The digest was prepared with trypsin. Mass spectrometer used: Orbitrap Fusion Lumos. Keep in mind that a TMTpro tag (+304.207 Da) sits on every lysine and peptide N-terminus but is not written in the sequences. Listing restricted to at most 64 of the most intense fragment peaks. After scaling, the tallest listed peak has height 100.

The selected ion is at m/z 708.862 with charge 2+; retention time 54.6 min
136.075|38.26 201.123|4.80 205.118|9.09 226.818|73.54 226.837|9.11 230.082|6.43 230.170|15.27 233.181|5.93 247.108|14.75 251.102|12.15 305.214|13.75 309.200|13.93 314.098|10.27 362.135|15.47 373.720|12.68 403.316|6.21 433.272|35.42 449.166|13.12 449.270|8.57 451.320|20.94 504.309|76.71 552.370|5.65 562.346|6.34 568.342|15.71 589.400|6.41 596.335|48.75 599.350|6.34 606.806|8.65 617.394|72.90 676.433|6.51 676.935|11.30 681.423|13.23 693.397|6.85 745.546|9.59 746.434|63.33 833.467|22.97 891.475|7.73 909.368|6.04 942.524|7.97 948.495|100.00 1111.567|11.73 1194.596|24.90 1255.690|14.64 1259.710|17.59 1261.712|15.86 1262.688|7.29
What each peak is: y2 +VS (205.118), b1 +Q (433.272), b2 +A (504.309), b3 +L (617.394), b4 +E (746.434), b5 +S (833.467), b6 +D (948.495), b7 +Y (1111.567), b8-H2O (1194.596), a3 (589.400), internal-TV (201.123), immonium Y (136.075), whole tag (305.214)
Best match: QALESDYTVS (very strong)
Modified residues: only the fixed ones; Explained intensity: 51%; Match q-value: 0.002; From protein: Putative hydrolase (Bd0978, Q6MP85); Position in protein: 196-205; Protein's organism: Bdellovibrio bacteriovorus; Observed mass: 1415.709 Da; Cleavage: one end was not made by the enzyme; Order taken from the database: V9-S10